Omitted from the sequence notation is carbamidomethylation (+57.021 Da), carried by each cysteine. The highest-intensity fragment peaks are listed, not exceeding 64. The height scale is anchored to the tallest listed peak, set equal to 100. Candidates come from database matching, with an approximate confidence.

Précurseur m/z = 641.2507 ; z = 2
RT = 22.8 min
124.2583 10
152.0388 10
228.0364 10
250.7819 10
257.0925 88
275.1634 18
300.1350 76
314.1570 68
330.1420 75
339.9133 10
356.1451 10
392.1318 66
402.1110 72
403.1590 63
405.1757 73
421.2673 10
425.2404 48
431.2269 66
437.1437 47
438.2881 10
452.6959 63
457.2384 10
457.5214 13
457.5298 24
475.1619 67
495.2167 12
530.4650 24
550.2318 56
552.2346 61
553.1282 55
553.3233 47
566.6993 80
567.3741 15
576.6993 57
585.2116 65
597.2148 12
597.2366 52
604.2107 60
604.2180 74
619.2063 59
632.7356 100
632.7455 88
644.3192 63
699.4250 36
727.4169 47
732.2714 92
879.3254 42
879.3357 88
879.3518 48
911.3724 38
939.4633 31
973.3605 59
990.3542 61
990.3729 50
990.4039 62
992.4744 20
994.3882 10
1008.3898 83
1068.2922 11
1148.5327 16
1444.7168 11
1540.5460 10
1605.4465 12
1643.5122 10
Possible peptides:
* LCEFQEY(ph)GR	99%
Mods: phosphorylation on Y7
Elemental formula: C52H77N14O20PS
Precursor mass error: -2.2 ppm
Explained intensity: 26%
Backbone bonds with an ion: 5 of 8
Species: Homo sapiens
Precursor neutral mass: 1280.487 Da
Order taken from the database: L1-C2, Y7-R9
Explained peaks: 475.16 -> y3; 604.21 -> y4; 732.27 -> y5; 879.34 -> y6; 1008.39 -> y7; 403.16 -> b3; 550.23 -> b4; 990.37 -> y7-H2O; 632.74 -> precursor-NH3++; 405.18 -> int EFQ

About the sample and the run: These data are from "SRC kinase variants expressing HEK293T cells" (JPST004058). organism=Homo sapiens. Experimental condition: strain: HEK293T; material: cell lysate; extract: TiO2 phosphopeptide enrichment. Peptides were produced with trypsin as the protease.